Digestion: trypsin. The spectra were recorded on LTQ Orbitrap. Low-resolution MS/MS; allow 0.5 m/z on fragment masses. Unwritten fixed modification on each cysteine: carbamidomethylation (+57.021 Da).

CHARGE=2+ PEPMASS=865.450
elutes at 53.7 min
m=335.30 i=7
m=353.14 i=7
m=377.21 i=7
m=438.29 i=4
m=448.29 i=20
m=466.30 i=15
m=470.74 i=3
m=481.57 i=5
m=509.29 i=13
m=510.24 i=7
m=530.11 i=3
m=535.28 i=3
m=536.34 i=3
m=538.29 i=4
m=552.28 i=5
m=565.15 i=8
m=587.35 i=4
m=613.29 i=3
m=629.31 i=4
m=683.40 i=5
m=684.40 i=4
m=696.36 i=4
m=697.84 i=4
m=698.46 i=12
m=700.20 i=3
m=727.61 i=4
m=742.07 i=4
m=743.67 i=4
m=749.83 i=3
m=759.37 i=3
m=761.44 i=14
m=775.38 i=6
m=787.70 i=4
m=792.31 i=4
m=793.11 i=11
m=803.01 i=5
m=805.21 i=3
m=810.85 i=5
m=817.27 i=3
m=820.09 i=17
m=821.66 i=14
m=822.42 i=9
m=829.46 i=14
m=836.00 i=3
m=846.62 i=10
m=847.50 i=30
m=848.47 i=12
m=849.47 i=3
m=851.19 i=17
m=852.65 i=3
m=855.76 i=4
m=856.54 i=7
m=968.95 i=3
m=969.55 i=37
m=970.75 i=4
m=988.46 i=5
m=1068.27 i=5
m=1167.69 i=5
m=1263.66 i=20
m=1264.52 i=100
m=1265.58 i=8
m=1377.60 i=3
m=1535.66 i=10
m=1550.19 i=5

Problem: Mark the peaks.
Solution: {"y5": 700.20, "y8 +PTA": 969.55, "y10 +VV": 1167.69, "y11 +P": 1264.52, "y12 +I": 1377.60, "y14 +GT": 1535.66, "b4": 353.14, "b5 +I": 466.30, "b8 +PVV": 761.44, "y5-NH3": 683.40, "b4-H2O": 335.30, "b5-H2O": 448.29, "a5": 438.29, "a6": 535.28, "precursor-H2O^2+": 856.54, "y11 isotope": 1265.58}

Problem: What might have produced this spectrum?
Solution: HGGTIPVVPTAEFQDR(+6)
Reliability: almost certain, 99%

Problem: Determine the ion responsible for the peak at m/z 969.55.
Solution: It is y8 at m/z 969.55: the last 8 residues (PTAEFQDR), charge 1+.

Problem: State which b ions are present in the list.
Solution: b4, b5 and b8.

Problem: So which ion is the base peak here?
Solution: The annotation at m/z 1264.52 is y11, which stands for the last 11 residues (PVVPTAEFQDR), charge 1+.